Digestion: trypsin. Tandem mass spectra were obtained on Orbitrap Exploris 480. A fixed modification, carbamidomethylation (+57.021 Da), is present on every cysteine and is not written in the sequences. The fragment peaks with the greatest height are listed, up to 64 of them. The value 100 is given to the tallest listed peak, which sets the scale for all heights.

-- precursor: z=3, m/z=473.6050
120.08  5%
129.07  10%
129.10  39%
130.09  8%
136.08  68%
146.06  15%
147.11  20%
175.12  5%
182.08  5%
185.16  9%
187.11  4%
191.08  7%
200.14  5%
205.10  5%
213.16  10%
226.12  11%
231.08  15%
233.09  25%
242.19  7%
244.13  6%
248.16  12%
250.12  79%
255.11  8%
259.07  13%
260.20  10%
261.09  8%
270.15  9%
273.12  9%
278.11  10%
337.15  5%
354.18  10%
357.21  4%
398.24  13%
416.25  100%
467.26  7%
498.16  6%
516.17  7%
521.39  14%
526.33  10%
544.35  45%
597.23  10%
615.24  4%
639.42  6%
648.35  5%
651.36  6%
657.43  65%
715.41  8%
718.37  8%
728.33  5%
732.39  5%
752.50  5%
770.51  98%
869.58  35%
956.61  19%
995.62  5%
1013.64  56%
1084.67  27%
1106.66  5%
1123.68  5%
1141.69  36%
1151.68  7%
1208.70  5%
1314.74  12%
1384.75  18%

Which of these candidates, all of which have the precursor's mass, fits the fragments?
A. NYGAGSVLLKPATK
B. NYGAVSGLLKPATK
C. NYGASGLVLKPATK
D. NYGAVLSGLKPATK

Option A.

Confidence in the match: very high
Peak identities:
129.07 internal GA
129.10 y1-H2O
130.09 y1-NH3
136.08 imm. Y
147.11 y1
185.16 internal VL-CO
187.11 internal SV
213.16 internal VL
226.12 internal GSV-H2O
242.19 internal LK
244.13 internal GSV
248.16 y2
250.12 a2
261.09 b2-NH3
270.15 internal PAT
273.12 internal GAGS
278.11 b2
357.21 internal GSVL
398.24 y4-H2O
416.25 y4
526.33 y5-H2O
544.35 y5
639.42 y6-H2O
657.43 y6
752.50 y7-H2O
770.51 y7
869.58 y8
956.61 y9
995.62 y10-H2O
1013.64 y10
1084.67 y11
1123.68 y12-H2O
1141.69 y12